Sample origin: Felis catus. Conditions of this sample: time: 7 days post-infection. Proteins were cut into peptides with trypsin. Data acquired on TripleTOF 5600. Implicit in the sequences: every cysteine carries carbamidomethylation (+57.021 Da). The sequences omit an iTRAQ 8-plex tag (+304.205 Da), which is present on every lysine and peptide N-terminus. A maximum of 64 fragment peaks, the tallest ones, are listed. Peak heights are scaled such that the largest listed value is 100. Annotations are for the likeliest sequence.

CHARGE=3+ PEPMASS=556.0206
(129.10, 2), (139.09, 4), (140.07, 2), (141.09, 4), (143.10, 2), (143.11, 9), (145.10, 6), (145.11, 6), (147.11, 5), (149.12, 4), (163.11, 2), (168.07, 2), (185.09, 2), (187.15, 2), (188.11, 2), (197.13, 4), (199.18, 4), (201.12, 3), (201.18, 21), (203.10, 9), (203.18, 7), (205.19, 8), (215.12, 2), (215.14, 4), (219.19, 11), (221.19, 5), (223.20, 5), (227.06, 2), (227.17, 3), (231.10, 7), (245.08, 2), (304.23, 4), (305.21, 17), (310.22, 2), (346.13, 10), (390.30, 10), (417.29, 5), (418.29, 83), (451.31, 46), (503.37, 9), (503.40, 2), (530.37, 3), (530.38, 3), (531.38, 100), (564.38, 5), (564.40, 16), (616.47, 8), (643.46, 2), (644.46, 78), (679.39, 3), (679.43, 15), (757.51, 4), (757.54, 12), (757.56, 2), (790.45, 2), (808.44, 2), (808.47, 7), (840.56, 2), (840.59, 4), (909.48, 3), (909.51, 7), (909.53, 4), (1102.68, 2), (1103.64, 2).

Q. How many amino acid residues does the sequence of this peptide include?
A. Residues: 9.

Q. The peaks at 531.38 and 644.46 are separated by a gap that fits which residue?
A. Gap of 113.08 observed, consistent with residue mass 113.08 for leucine or isoleucine (L/I).

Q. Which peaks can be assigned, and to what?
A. 531.38 = b2+ | 418.29 = b1+ | 644.46 = b3+ | 451.31 = y1+ | 305.21 = intact tag | 564.40 = y2+ | 679.43 = y3+ | 757.54 = b4+ | 390.30 = a1+ | 346.13 = internal TED | 203.10 = internal TE-CO | 616.47 = a3+ | 909.51 = y5+ | 231.10 = internal TE | 808.47 = y4+ | 199.18 = internal LL-CO | 197.13 = internal IT-H2O | 840.59 = b5-H2O+ | 215.14 = internal IT | 227.17 = internal LL | 245.08 = internal ED | 227.06 = internal ED-H2O | 790.45 = y4-H2O+

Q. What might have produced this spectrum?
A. ILLITEDLK (prob. 99%)

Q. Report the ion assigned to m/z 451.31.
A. m/z 451.31 corresponds to y1+, i.e. the last residue (K), charge 1+.

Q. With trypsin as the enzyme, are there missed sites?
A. The peptide contains none.

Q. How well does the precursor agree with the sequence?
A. The calculated m/z is 556.0252, so the error is -8.3 ppm.